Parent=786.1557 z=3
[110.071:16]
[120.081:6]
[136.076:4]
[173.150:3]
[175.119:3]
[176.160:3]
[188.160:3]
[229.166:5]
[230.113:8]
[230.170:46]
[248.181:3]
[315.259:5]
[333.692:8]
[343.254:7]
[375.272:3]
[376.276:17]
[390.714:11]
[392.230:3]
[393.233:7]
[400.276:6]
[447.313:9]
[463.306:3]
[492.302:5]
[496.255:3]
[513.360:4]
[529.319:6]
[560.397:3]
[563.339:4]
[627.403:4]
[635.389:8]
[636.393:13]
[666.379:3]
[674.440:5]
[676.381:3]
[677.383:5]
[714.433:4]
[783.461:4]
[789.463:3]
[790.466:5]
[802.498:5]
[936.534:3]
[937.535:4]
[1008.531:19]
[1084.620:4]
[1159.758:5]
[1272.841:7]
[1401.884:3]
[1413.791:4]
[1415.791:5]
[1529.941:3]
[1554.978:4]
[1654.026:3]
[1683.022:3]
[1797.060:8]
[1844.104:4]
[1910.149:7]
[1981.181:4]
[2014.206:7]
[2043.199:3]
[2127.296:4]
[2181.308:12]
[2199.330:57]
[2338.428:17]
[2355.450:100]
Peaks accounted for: 230.170 tag ion; 315.259 a1; 343.254 b1; 376.276 y1; 400.276 b2; 447.313 y2; 513.360 b3; 560.397 y3; 627.403 b4; 674.440 y4; 714.433 b5; 802.498 y5; 1084.620 b8; 1159.758 y6; 1272.841 y7; 1401.884 y8; 1529.941 y9; 1683.022 b11; 1797.060 b12; 1844.104 y12; 1910.149 b13; 1981.181 b14; 2014.206 y14
Candidates: {"(+229.16)-LGINSLQELK(+229.16)QNIAK(+229.16)": 0.99}
PTMs: a TMT 6/10/11-plex tag on the N-terminus, a TMT 6/10/11-plex tag on K10 and a TMT 6/10/11-plex tag on K15 | Monoisotopic mass: 2355.4458 Da | Precursor error: -0.2 ppm | Bonds covered: 14 of 14 | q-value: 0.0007 | Protein: Tumor protein D52 (TPD52, P55327) | Residues: 111-125 | Organism: Homo sapiens | Measured neutral mass: 2355.445 Da | Order not shown by the fragments: none

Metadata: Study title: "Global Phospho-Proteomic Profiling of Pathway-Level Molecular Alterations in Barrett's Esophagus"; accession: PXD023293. Organism: Homo sapiens. Conditions of this sample: material: esophageal biopsy; multiplexed: Barrett's esophagus, paired adjacent normal and non-Barrett's control biopsies. The enzyme used for digestion was trypsin. MS instrument: Q Exactive HF-X. The peak lists were processed by MaxQuant, which moves fragments of known charge to their 1+ m/z.